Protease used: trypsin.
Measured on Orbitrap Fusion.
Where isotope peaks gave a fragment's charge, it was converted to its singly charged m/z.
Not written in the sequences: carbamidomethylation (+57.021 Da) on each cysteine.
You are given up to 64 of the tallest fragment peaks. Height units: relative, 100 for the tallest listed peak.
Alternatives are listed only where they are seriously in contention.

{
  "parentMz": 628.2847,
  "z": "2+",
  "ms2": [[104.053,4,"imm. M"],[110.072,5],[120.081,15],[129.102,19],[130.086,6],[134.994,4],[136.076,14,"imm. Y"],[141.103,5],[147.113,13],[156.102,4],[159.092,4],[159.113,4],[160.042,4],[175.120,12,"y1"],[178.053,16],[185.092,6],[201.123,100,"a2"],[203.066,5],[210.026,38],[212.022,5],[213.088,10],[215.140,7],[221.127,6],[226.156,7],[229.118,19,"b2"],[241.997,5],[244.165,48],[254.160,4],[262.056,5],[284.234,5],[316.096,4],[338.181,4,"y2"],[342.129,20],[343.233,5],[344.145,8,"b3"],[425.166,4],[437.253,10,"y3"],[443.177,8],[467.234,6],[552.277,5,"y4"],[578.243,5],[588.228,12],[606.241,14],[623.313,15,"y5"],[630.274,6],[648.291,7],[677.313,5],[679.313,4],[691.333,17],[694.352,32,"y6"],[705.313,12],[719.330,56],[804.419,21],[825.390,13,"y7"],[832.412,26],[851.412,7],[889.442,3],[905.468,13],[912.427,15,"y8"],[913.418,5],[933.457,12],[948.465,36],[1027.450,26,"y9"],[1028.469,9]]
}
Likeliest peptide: DIDSMAADVYR (0.99)
PTMs: none; Matched intensity: 33%; Cleavages seen: 9 of 10; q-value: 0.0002; Precursor neutral mass: 1254.555 Da; Order not shown by the fragments: D1-I2